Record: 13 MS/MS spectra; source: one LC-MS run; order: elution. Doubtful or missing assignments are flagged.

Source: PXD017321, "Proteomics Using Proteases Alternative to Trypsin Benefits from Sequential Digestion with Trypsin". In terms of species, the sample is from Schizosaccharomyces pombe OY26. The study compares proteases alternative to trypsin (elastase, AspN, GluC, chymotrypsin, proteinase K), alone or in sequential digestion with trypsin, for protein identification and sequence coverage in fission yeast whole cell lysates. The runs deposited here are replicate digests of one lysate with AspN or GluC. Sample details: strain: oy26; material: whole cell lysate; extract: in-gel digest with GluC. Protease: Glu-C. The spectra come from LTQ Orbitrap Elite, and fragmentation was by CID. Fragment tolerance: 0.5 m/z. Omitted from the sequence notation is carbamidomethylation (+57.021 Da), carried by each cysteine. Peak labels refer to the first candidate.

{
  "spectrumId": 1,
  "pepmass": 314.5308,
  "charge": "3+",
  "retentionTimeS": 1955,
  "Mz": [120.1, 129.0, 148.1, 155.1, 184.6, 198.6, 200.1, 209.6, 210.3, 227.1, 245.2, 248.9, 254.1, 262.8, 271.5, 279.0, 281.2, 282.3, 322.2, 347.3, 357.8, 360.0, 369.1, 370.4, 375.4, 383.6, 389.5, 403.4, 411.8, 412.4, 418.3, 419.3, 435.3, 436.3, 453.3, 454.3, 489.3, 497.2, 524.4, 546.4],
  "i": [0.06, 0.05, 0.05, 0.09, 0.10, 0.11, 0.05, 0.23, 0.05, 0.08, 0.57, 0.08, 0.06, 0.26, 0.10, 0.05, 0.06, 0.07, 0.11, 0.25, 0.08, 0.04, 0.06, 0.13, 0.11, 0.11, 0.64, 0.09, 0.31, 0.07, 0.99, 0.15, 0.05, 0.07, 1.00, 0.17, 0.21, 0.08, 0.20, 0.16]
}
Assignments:
- y1, 120.1
- y3, 347.3
- y4, 418.3
- y5, 489.3
- y5^2+, 245.2
- y6, 546.4
- y7^2+, 322.2
- y8^2+, 357.8
- b5, 453.3
- b5^2+, 227.1
- b6, 524.4
- b6^2+, 262.8
- b9^2+, 411.8
- b3-H2O, 281.2
- b3-NH3, 282.3
- b5-H2O, 435.3
- b5-NH3, 436.3
- y4 13C, 419.3
- b5 13C, 454.3
Top candidate: KVAPGAAKVT
ID confidence: 99%
Alternatives: -
Modifications: none
Elemental formula: C42H76N12O12
Peptide ends: one end was not made by the enzyme

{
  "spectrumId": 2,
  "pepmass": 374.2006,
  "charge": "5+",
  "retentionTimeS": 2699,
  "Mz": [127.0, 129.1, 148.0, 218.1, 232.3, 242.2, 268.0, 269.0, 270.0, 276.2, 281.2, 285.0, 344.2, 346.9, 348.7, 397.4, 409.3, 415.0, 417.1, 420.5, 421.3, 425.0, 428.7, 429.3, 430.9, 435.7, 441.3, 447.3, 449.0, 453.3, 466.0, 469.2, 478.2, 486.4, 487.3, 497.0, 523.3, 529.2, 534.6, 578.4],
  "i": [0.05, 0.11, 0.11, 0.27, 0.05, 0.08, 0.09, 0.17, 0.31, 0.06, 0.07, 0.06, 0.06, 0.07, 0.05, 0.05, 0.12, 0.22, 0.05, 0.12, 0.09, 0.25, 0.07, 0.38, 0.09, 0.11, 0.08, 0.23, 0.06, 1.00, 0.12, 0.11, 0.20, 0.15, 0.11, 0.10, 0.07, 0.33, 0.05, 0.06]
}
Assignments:
- y1, 148.0
- y2, 276.2
- y8^2+, 466.0
- y9^2+, 534.6
- y12^3+, 453.3
- y14^3+, 529.2
- b9^2+, 469.2
- a2, 127.0
Top candidate: GPKPMDSSHIKVTNVKE
ID confidence: 99%
Alternatives: -
Modifications: none
Elemental formula: C80H135N23O26S
Peptide ends: one end was not made by the enzyme

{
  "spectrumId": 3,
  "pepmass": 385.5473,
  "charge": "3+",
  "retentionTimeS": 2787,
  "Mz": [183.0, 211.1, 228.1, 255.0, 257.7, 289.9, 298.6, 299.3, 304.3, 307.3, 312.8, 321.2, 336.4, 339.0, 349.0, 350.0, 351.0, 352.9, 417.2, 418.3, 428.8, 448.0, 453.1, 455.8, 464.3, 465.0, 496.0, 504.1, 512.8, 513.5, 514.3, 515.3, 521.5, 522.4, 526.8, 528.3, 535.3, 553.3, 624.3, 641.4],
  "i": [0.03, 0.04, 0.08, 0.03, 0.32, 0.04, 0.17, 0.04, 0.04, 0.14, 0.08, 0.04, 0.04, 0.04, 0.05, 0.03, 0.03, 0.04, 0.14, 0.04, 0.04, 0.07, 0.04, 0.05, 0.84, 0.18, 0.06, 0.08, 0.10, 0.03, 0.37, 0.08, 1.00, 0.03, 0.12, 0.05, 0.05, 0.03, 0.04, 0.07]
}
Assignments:
- y2, 304.3
- y3, 417.2
- y4, 514.3
- y4^2+, 257.7
- y7^2+, 428.8
- y8^2+, 464.3
- y9^2+, 521.5
- b3, 299.3
- b6, 641.4
- b6^2+, 321.2
- b9^2+, 504.1
- y3 13C, 418.3
- y4 13C, 515.3
Top candidate: LNARDAPLRE
ID confidence: 99%
Alternatives: -
Modifications: none
Elemental formula: C48H83N17O16
Peptide ends: one end was not made by the enzyme

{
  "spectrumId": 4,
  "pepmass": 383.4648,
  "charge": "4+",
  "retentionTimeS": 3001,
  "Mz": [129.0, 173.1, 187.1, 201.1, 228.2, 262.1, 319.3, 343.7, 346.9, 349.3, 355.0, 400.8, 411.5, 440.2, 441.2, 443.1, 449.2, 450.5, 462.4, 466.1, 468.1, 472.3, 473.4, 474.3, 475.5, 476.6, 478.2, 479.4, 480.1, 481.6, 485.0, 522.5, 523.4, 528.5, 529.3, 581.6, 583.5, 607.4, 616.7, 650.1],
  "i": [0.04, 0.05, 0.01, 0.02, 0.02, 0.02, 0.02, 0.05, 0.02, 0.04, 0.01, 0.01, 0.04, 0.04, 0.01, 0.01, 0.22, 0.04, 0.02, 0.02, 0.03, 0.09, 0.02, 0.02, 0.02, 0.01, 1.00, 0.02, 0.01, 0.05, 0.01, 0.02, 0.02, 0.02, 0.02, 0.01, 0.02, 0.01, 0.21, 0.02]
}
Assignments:
- y2, 262.1
- y4, 474.3
- y9^2+, 523.4
- y11^2+, 616.7
- y12^3+, 449.2
- y13^3+, 478.2
- y13-H2O^3+ or y13-NH3^3+, 472.3
Top candidate: VSIADKKDAEIVKD
ID confidence: 90%
Alternatives: -
Modifications: none
Elemental formula: C66H115N17O24
Peptide ends: one end was not made by the enzyme

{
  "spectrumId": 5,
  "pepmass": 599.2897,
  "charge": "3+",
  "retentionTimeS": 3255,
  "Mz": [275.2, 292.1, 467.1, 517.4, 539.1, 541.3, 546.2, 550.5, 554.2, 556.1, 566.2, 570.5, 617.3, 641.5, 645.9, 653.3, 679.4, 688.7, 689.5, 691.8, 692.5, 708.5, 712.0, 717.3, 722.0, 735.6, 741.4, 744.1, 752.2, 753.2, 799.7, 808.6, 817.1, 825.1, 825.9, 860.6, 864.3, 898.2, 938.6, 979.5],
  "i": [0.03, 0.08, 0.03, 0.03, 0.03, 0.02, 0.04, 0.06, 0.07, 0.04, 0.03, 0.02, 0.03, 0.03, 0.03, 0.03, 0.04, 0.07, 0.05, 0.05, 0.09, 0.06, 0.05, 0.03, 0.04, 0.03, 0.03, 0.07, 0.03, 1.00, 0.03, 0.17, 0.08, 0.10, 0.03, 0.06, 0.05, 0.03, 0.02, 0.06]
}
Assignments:
- y7, 864.3
- y8, 979.5
- y9^2+, 554.2
- y11^2+, 653.3
- y12^2+, 717.3
- y13^2+, 753.2
- y14^2+, 817.1
- b2, 292.1
- b14^2+, 825.1
Top candidate: YQAQVVKN[+0.9840]AKVCEEE
ID confidence: 98%
Alternatives: -
Modifications: deamidation on N8
Elemental formula: C76H122N20O28S

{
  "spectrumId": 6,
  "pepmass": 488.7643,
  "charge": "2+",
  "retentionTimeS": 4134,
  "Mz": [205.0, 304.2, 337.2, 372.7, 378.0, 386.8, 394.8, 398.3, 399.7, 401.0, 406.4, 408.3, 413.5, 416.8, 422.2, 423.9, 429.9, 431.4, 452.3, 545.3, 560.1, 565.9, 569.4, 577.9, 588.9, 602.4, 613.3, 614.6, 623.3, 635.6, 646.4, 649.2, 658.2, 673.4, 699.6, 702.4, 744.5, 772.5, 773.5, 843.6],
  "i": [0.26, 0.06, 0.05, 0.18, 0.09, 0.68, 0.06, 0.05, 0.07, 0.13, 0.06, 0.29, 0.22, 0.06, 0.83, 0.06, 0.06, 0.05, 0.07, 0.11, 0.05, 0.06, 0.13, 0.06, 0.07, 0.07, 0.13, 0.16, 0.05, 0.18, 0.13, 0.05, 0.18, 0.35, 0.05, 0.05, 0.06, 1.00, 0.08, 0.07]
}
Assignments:
- y2, 205.0
- y3, 304.2
- b3, 398.3
- b4, 545.3
- b5, 602.4
- b6, 673.4
- b7, 772.5
- b7^2+, 386.8
- b8, 843.6
- b8^2+, 422.2
- a7, 744.5
- b7 13C, 773.5
Top candidate: RQLFGAVAD
ID confidence: 99%
Alternatives: -
Modifications: none
Elemental formula: C43H69N13O13
Peptide ends: one end was not made by the enzyme

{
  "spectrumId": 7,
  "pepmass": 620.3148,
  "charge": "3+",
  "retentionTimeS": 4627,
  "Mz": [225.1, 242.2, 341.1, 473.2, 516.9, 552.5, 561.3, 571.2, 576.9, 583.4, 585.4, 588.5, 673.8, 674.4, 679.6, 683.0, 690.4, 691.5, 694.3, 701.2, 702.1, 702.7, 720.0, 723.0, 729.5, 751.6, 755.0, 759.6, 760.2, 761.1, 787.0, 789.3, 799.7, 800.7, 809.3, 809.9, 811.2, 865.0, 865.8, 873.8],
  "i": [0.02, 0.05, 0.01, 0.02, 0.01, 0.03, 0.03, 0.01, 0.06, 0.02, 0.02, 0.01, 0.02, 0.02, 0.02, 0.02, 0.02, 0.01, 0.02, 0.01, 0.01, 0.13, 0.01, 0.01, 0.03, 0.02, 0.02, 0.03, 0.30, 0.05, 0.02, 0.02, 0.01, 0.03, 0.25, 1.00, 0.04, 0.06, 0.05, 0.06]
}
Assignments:
- y4, 561.3
- y5, 690.4
- y6, 789.3
- y9^2+, 552.5
- y13^2+, 702.7
- y14^2+, 760.2
- y15^2+, 809.3
- y16^2+, 873.8
- b2, 242.2
Top candidate: IQVN[+0.9840]GGSVADKVEWARE
ID confidence: 65%
Alternatives: another sequence or form (35%)

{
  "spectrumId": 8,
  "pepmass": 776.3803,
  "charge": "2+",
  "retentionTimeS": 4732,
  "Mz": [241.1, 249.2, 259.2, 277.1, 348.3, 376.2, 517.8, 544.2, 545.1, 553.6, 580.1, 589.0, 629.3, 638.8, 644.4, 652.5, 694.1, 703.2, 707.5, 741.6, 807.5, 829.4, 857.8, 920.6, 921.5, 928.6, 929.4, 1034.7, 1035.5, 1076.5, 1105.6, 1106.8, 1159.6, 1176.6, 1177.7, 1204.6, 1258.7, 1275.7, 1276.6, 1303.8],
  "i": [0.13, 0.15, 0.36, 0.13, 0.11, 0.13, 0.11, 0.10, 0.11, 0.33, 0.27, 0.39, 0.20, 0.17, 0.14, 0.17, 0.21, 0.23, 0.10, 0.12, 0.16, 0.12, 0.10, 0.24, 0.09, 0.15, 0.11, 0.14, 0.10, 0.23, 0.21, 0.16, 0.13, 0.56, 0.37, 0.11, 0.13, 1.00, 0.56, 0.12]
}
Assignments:
- y2, 277.1
- y3, 376.2
- y10, 1076.5
- y11, 1204.6
- y12, 1303.8
- y12^2+, 652.5
- b2, 249.2
- b3, 348.3
- b7, 807.5
- b8, 920.6
- b9, 1034.7
- b9^2+, 517.8
- b10, 1105.6
- b10^2+, 553.6
- b11, 1176.6
- b11^2+, 589.0
- b12, 1275.7
- y2-H2O, 259.2
- b11-NH3, 1159.6
- b12-NH3, 1258.7
- b8 13C, 921.5
- b9 13C, 1035.5
- b10 13C, 1106.8
- b11 13C, 1177.7
- b12 13C, 1276.6
Top candidate: TFVKTN[+0.9840]DLNAAVEE
ID confidence: 95%
Alternatives: -
Modifications: deamidation on N6
Elemental formula: C67H106N16O26

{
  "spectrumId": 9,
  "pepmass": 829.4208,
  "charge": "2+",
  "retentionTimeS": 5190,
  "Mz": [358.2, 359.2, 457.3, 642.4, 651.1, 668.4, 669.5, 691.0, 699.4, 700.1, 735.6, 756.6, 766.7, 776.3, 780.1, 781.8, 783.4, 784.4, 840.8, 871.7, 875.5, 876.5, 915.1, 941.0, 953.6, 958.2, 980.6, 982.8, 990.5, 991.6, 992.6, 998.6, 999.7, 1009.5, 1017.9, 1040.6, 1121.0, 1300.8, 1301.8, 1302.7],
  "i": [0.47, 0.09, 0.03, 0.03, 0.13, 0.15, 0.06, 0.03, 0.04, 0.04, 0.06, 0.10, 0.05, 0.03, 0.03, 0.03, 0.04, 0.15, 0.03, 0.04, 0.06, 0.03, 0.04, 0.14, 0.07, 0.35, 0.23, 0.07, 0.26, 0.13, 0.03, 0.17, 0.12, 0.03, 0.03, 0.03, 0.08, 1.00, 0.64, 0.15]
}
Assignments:
- y3, 358.2
- y4, 457.3
- y6, 668.4
- y7, 783.4
- b6, 776.3
- b7, 875.5
- b8, 990.5
- b11, 1300.8
- b11^2+, 651.1
- y3 13C, 359.2
- y6 13C, 669.5
- b7 13C, 876.5
- b8 13C, 991.6
- b11 13C, 1301.8
Top candidate: LFQCARVDPNVPIE
ID confidence: 90%
Alternatives: -
Modifications: only the fixed ones
Elemental formula: C73H116N20O22S
Peptide ends: one end was not made by the enzyme

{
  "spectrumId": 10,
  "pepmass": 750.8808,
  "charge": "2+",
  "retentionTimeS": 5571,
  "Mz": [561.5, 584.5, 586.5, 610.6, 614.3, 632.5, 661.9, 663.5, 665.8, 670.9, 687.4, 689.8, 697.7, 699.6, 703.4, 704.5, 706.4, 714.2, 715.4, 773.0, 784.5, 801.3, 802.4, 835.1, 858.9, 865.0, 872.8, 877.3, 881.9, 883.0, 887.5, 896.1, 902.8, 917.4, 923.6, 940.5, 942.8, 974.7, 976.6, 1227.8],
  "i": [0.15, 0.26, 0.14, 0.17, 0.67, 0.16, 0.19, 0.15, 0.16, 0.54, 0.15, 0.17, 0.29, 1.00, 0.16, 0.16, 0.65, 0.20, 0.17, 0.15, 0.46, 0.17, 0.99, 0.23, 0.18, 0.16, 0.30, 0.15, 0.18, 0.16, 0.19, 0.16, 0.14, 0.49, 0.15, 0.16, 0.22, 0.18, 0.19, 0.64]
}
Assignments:
- y6, 584.5
- y7, 699.6
- y10, 942.8
- b8, 703.4
- b9, 802.4
- b10, 917.4
- b13, 1227.8
- b9-H2O, 784.5
Top candidate: ITDSAAGSVDPNVLAA
ID confidence: 90%
Alternatives: -
Modifications: none
Elemental formula: C63H105N17O25
Peptide ends: one end was not made by the enzyme

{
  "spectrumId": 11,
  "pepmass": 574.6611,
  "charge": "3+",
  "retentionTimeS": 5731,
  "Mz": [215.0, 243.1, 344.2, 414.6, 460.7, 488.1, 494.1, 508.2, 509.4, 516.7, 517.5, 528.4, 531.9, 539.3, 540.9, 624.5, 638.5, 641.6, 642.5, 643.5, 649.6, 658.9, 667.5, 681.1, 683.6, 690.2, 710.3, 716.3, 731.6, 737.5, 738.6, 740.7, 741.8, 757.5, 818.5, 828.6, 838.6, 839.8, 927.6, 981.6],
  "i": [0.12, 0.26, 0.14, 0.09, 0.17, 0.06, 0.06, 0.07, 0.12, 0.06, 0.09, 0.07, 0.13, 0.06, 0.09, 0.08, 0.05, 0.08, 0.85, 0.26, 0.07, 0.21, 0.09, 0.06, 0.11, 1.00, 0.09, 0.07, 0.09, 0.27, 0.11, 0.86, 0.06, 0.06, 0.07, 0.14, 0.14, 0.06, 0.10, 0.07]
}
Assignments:
- y6, 642.5
- y7, 757.5
- y8, 828.6
- y8^2+, 414.6
- y9, 927.6
- y12^2+, 641.6
- y13^2+, 690.2
- y13^3+, 460.7
- y14^2+, 740.7
- y14^3+, 494.1
- b2, 243.1
- b3, 344.2
- b6, 667.5
- b10^2+, 540.9
- y6-H2O, 624.5
- y13-H2O^2+, 681.1
- y14-H2O^2+, 731.6
- b10-H2O^2+, 531.9
- y6 13C, 643.5
Top candidate: [+26.0157]-SETPLIKVADPKVLGE
ID confidence: 80%
Alternatives: another sequence or form (20%)

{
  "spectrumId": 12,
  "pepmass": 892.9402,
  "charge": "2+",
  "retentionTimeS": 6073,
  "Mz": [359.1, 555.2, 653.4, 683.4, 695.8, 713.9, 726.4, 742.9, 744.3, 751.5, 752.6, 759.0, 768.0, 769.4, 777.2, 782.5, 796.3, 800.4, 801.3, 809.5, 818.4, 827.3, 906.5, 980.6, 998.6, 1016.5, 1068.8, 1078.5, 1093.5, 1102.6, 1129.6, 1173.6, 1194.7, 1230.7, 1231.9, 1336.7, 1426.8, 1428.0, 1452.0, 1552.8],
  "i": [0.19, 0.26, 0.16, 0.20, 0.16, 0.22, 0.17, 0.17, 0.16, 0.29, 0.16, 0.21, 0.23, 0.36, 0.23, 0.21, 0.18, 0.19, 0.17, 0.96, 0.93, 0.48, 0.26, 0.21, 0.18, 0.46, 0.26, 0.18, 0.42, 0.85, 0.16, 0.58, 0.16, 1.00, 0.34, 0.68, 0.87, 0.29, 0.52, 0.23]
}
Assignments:
- y6, 683.4
- y7, 782.5
- y9, 1016.5
- y10, 1129.6
- y11, 1230.7
- y13, 1426.8
- y13^2+, 713.9
- b3, 359.1
- b5, 555.2
- b7, 769.4
- b8, 906.5
- b10, 1102.6
- b11, 1173.6
- b12, 1336.7
- b13^2+, 726.4
- b14, 1552.8
- b15^2+, 827.3
- y9-H2O, 998.6
- b7-H2O, 751.5
- b7-H2O 13C, 752.6
Top candidate: N[+0.9840]NEPVTLHPVAYDTTI
ID confidence: 55%
Alternatives: NN[+0.9840]EPVTLHPVAYDTTI (40%)
Too few site-determining ions to place the modification firmly.

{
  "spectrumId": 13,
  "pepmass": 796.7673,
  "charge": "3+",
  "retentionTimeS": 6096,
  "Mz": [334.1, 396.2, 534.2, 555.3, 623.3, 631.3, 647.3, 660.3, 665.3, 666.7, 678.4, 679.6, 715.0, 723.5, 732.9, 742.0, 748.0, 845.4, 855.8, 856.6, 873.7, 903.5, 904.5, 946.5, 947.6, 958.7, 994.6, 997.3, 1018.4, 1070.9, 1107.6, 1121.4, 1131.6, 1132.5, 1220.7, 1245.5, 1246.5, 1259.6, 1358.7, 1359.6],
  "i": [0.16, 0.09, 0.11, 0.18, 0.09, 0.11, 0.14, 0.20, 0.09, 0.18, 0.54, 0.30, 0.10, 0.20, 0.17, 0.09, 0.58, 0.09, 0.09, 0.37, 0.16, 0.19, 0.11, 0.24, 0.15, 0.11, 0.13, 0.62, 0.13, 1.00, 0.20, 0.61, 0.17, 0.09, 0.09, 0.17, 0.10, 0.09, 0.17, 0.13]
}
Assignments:
- y3, 396.2
- y6, 678.4
- b6, 555.3
- b10, 994.6
- b11, 1107.6
- b12, 1220.7
- b17^2+, 855.8
- b20^2+, 997.3
- b21^2+, 1070.9
- b22^2+, 1121.4
- b22^3+, 748.0
- y6-H2O, 660.3
- b7-H2O or b20^3+, 665.3
Top candidate: SAIALVKPTILLGCSGQ[+0.9840]PGKFTE
ID confidence: 75%
Alternatives: another sequence or form (25%)